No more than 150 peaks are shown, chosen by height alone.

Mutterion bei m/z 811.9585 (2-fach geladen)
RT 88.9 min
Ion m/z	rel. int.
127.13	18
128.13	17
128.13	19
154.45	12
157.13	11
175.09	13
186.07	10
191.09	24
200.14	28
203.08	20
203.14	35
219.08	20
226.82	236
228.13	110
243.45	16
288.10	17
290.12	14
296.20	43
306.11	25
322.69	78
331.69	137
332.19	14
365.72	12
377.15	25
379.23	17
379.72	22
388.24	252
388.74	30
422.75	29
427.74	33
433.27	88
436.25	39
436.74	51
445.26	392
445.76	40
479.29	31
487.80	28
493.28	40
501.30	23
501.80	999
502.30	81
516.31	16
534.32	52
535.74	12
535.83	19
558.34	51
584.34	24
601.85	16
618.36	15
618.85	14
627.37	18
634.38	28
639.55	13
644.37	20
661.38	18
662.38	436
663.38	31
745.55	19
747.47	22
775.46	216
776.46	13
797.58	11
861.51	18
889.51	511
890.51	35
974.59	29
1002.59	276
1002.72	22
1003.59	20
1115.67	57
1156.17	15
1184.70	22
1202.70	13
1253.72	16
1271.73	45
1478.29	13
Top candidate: (tmtpro)-QTQINLLSSMAI (probable, 85%); else (tmtpro)-QTQINLLSSMAL (outside chance, 10%)
Mass alone cannot separate the I and L versions.
Modified residues: a TMTpro tag on the N-terminus; Matched intensity: 40%; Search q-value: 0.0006; Neutral mass: 1621.902 Da; Order taken from the database: S9-M10, A11-I12
Fragment matches, taking the likeliest candidate:
y2 203.14
b1 433.27
b2 534.32
b3 662.38
b4 775.46
b5 889.51
b6 1002.59
b7 1115.67
b8 1202.70
b2-H2O 516.31
b3-H2O 644.37
b8-H2O 1184.70
b9-H2O 1271.73
a3 634.38
a4 747.47
a5 861.51
a6 974.59
internal SSM-H2O 288.10
internal SMA 290.12
internal SSM 306.11
internal SSMA 377.15
tag reporter 127.13
tag reporter 128.13
tag reporter 128.13
b3 iso1 663.38
b4 iso1 776.46
b5 iso1 890.51
b6 iso1 1003.59

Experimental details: Peptides were produced with trypsin as the protease. The instrument used was Orbitrap Fusion Lumos.